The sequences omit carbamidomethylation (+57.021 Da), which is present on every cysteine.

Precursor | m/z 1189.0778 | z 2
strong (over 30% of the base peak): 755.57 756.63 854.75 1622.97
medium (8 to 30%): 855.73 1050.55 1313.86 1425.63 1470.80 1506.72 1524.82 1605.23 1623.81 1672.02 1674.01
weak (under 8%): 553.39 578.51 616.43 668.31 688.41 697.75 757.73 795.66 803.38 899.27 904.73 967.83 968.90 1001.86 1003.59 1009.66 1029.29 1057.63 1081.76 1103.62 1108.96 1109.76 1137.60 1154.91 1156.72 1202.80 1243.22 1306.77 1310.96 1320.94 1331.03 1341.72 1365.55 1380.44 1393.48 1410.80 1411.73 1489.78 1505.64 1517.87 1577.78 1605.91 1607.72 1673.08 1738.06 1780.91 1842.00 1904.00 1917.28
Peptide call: DASFDGISNCDDLIVPLALWR (prob. 90%)
Modifications: only the fixed ones
Calculated mass: 2376.1420 Da
Precursor mass error: -0.4 ppm
Matched intensity: 61%
Bonds covered: 8 of 20
Order not shown by the fragments: D1-D5, G6-I7, S8-N9, D11-L13, P16-A18, L19-R21
Identified fragments: y6 = 755.57 | y7 = 854.75 | y8 = 967.83 | y11 = 1310.96 | y12 = 1470.80 | y14 = 1672.02 | y16 = 1842.00 | b13 = 1410.80 | b15 = 1622.97 | b18 = 1904.00 | b7-18 = 688.41 | b10-17 = 1050.55 | b14-18 = 1505.64 | b14-17 = 1506.72 | b15-17 = 1605.91 | y6 13C = 756.63 | y7 13C = 855.73 | b13 13C = 1411.73 | b15 13C = 1623.81 | y14 13C = 1673.08

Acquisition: Cleavage enzyme: trypsin. Measured on LTQ Orbitrap Velos. MS2 resolution: low (0.5 m/z tolerance).